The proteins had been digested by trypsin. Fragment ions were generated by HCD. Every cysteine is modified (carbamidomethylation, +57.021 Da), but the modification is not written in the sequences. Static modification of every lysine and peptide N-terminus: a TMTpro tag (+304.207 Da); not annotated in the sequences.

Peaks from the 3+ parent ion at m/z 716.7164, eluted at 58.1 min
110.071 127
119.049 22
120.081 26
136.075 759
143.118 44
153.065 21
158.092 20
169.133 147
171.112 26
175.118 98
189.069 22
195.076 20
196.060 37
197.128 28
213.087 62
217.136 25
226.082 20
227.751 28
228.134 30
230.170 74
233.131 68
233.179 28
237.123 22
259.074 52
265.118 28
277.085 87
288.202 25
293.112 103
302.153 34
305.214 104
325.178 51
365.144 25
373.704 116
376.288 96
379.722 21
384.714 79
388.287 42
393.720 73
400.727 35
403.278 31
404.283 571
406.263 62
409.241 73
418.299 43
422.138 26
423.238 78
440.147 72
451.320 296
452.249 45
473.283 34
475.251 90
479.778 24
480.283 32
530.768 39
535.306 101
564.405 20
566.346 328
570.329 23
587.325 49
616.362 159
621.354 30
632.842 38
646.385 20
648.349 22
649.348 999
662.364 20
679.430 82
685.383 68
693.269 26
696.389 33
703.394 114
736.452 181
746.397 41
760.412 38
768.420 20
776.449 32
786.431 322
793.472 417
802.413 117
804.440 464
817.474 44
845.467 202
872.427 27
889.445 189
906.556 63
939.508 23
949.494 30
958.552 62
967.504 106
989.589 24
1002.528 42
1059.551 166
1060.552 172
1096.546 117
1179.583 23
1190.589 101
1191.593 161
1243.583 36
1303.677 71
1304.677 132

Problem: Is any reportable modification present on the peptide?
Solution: No reportable modification.

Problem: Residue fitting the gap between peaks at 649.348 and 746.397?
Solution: Gap 97.049: proline (P), residue mass 97.053.

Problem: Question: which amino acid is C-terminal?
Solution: Arginine [R].

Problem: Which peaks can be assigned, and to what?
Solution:
158.092  y1-NH3
175.118  y1
288.202  y2
302.153  internal IMG
305.214  whole tag
406.263  b1
473.283  y4
535.306  b2
587.325  y5
621.354  a3
649.348  b3
746.397  b4
802.413  y7
817.474  a5
845.467  b5
872.427  y8-NH3
889.445  y8
958.552  b6
1002.528  y9
1059.551  y10
1060.552  y10 iso1
1190.589  y11
1303.677  y12

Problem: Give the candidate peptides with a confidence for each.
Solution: TENPVIMGLSSQNGQLR (very high, 99%)

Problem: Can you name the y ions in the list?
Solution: y1, y2, y4, y5, y7, y8, y9, y10, y11 and y12.

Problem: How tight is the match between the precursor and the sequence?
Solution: The expected m/z is 716.7183, making the error -2.6 ppm.

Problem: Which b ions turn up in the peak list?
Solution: b1, b2, b3, b4, b5 and b6.